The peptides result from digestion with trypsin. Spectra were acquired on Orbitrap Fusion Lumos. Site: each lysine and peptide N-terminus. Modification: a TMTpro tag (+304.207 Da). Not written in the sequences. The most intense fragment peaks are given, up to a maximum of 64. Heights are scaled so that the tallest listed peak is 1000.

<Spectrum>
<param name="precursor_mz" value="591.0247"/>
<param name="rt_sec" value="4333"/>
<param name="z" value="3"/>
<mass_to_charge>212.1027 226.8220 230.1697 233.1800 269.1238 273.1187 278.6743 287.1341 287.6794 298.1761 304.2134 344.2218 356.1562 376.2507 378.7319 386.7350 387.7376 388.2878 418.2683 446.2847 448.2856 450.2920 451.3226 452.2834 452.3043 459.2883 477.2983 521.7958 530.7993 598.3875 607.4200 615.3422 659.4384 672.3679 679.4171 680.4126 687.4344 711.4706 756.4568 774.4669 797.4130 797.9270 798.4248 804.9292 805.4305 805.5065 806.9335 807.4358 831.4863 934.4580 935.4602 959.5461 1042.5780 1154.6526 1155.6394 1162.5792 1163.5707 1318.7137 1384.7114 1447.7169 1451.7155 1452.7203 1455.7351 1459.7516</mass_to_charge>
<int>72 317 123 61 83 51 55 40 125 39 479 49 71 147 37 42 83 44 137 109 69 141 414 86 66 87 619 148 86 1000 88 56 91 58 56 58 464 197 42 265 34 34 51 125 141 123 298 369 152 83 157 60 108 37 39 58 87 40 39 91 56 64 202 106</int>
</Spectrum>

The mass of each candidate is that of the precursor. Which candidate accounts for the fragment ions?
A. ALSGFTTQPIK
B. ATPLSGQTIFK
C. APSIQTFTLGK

Which one? B, ATPLSGQTIFK. Matched b and y ion counts: 2 for A, 9 for B and 2 for C.

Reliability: 99%
Peak annotations: 451.3226 = y1, 598.3875 = y2, 711.4706 = y3, 376.2507 = b1, 477.2983 = b2, 687.4344 = b4, 774.4669 = b5, 831.4863 = b6, 959.5461 = b7, 459.2883 = b2-H2O, 756.4568 = b5-H2O, 1042.5780 = b8-H2O, 659.4384 = a4, 269.1238 = internal GQT-H2O, 273.1187 = internal SGQ, 287.1341 = internal GQT, 298.1761 = internal PLS
Likely interfering peptide: FYGFDIDKR, 3+, precursor 590.33. Ions: 607.4200 = y2, 615.3422 = b2, 672.3679 = b3, 934.4580 = b5, 1154.6526 = y7, 1162.5792 = b7